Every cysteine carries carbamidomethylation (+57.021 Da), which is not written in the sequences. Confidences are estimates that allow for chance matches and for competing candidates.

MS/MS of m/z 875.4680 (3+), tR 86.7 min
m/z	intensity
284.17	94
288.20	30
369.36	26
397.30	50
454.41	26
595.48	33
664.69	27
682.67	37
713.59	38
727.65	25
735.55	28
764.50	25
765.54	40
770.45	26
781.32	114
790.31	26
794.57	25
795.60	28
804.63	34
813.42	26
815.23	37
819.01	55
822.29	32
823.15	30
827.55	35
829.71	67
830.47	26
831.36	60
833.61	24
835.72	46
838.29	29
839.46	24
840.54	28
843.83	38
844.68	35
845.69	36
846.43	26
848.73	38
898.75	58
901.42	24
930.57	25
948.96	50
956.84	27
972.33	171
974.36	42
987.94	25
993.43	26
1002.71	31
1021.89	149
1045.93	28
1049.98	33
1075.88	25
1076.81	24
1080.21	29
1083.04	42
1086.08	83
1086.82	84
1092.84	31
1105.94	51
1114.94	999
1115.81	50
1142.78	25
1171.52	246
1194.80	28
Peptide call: GLLIGEVM[+15.9949]SAVLSEEGIDSLTHLPK (confidence 99%)
Modified residues: oxidation on M8; Elemental formula: C115H194N28O39S; Backbone bonds with an ion: 10 of 24; Precursor neutral mass: 2623.382 Da; Residues whose order the peaks leave open: G1-L3, S9-V11, S13-D18, S19-L20, T21-K25
Peak assignments:
595.48 y5+
795.60 y7+ +SL
713.59 y13++
972.33 y18++
1021.89 y19++ +V
1086.08 y20++ +E
1114.94 y21++ +G
1171.52 y22++ +I
781.32 y22+++
284.17 b3+ +GLL
454.41 b5+ +IG
682.67 b7+ +EV
829.71 b8+ +M[+15.9949]
1086.82 b11+ +SAV

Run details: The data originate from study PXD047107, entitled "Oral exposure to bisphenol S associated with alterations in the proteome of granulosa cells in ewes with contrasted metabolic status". The material is from Ovis aries. The sample: strain: Ile-de-France; material: granulosa cells from preovulatory follicles; fraction: gel band 1. Cleavage enzyme: trypsin. Run on LTQ Orbitrap Velos. Expect fragment mass errors of up to 0.5 m/z.